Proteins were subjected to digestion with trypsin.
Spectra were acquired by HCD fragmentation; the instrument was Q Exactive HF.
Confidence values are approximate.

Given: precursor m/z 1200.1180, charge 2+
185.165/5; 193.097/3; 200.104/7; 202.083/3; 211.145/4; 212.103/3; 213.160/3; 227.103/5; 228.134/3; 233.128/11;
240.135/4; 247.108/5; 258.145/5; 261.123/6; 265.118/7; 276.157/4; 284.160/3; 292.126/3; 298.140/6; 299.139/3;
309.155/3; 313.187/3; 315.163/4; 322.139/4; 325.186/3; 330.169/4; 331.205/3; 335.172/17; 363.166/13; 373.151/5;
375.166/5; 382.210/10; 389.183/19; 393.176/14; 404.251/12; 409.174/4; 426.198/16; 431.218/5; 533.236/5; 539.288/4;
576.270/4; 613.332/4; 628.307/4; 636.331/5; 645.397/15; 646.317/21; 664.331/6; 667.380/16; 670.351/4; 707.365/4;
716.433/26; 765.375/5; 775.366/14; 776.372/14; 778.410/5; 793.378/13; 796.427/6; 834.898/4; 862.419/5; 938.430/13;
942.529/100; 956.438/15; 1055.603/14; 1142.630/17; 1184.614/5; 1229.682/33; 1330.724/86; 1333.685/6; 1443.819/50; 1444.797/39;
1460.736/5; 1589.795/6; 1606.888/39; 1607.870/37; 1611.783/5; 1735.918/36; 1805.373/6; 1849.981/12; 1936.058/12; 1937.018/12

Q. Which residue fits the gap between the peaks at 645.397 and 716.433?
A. The gap is 71.036, which matches alanine (A), residue mass 71.037.

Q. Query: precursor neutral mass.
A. 2398.221 Da = 2 × (m/z − 1.00728).

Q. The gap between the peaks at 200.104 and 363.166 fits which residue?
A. Delta = 163.062; match: tyrosine (Y) (residue mass 163.063).

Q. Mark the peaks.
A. [(276.157, "y2"), (404.251, "y3"), (645.397, "y5"), (716.433, "y6"), (942.529, "y8"), (1055.603, "y9"), (1142.630, "y10"), (1229.682, "y11"), (1330.724, "y12"), (1443.819, "y13"), (1606.888, "y14"), (1735.918, "y15"), (1936.058, "y17"), (200.104, "b3"), (363.166, "b4"), (664.331, "b7"), (793.378, "b8"), (956.438, "b9"), (258.145, "y2-H2O"), (533.236, "b6-H2O"), (646.317, "b7-H2O"), (775.366, "b8-H2O"), (938.430, "b9-H2O"), (335.172, "a4"), (211.145, "internal-LP"), (227.103, "internal-PE"), (247.108, "internal-YT-H2O"), (265.118, "internal-YT"), (298.140, "internal-PEA"), (313.187, "internal-AQL"), (322.139, "internal-GYT"), (330.169, "internal-SIE"), (393.176, "internal-AGYT"), (409.174, "internal-GYTS"), (426.198, "internal-PEAQ"), (431.218, "internal-TSIE"), (539.288, "internal-PEAQL"), (667.380, "internal-PEAQLK"), (776.372, "b8-H2O 13C")]

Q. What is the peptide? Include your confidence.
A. {"AAGYTSIEYITSSLPEAQLKEK": 0.99}

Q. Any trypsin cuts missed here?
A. 1 missed, following K20.